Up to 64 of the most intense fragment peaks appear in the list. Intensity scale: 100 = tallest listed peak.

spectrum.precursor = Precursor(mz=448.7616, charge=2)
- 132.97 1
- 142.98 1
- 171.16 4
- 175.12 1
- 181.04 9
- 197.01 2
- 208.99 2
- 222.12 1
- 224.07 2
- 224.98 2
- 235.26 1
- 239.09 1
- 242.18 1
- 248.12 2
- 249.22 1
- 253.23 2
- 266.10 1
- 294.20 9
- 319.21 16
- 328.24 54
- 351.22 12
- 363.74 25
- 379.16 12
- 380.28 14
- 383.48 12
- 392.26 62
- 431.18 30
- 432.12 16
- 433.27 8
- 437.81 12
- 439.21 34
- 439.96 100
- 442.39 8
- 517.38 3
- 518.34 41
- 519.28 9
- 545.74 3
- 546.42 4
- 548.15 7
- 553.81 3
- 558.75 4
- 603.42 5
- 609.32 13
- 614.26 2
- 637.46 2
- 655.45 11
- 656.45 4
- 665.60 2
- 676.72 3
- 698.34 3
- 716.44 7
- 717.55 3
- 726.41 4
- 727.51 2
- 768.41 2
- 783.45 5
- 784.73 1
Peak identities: 181.04 = y1, 294.20 = y2, 431.18 = y3, 518.34 = y4, 655.45 = y5, 328.24 = y5++, 726.41 = y6, 363.74 = y6++, 783.45 = y7, 392.26 = y7++, 171.16 = b2, 379.16 = b4, 603.42 = b6, 716.44 = b7, 637.46 = y5-H2O, 319.21 = y5-H2O++, 383.48 = y7-H2O++, 698.34 = b7-H2O, 351.22 = a4, 439.96 = prec-H2O++, 519.28 = y4 isotope, 656.45 = y5 isotope, 717.55 = b7 isotope
Rank 1: IGAHSHIR[+6.0201]
Posterior probability: 99%
Calculated monoisotopic mass: 895.5084 Da
Precursor error: +0.3 ppm
Matched intensity: 73%
Bonds covered: 7 of 7
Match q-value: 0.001
Observed mass: 895.509 Da

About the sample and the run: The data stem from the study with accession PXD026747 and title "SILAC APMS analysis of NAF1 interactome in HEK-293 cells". The analysed material came from Homo sapiens. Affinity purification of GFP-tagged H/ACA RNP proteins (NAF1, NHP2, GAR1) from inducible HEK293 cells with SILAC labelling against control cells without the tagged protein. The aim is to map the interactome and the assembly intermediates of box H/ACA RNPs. Conditions of this sample: strain: Flp-In T-REx 293; material: cells; time: 3 h induction. Cleavage enzyme: trypsin. MS/MS acquired on LTQ Orbitrap Elite. Low-resolution MS/MS; allow 0.5 m/z on fragment masses.